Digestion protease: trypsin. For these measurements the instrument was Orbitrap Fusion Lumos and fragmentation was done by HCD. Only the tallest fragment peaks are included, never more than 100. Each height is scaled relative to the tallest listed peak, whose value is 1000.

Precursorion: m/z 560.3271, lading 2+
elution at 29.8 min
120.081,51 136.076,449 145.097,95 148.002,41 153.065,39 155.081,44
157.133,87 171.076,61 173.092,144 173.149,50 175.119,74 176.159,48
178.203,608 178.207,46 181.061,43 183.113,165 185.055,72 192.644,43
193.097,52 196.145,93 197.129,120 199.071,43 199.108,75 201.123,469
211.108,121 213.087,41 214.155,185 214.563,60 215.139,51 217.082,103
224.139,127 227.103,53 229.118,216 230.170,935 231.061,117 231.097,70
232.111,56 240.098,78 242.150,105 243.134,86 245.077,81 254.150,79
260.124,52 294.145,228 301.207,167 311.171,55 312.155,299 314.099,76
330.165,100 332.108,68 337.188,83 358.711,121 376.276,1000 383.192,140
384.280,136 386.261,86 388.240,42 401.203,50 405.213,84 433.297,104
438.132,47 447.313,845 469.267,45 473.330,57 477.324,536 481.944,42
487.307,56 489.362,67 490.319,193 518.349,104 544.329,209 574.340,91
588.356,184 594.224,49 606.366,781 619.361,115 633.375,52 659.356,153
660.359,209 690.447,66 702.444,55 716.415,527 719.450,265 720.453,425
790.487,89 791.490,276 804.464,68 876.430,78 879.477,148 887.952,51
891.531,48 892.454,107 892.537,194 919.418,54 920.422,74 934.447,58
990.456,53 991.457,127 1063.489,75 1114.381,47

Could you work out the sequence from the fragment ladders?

The precursor is at m/z 560.3271, its charge is 2+, and its neutral mass is 1118.640 Da.

y ladder as read from the C-terminus, with water plus a proton (19.018) as the base:
y1 376.276: +357.258 = K(+229.16)
y2 477.324: +101.048 = T
y3 606.366: +129.042 = E
y4 719.450: +113.084 = L/I
y5 790.487: +71.037 = A
y6 891.531: +101.044 = T
The last y ion falls 228.12 short of MH+, which corresponds to perhaps D + L/I, or E + V (order unknown)

b series read N-terminus first; origin at a proton (1.007):
b2 229.118: +228.111 = perhaps D + L/I, or E + V, or M + P (order unknown)
b3 330.165: +101.047 = T
b4 401.203: +71.038 = A

So far the sequence reads <228.111>TALETK[+229.1629], with masses in place of the unread parts. L = Leu or Ile.

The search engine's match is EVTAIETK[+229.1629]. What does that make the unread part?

The gap of 228.111 is EV, calculated 228.111.
The peptide's calculated mass is 1118.639 Da.

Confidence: 99%
Assigned peaks: a2 = 201.123 | b2-18 = 211.108 | b2 = 229.118 | tag ion = 230.170 | b3-18 = 312.155 | b3 = 330.165 | y1 = 376.276 | b4-18 = 383.192 | b4 = 401.203 | y2 = 477.324 | y3-18 = 588.356 | y3 = 606.366 | y4 = 719.450 | y5 = 790.487 | y6 = 891.531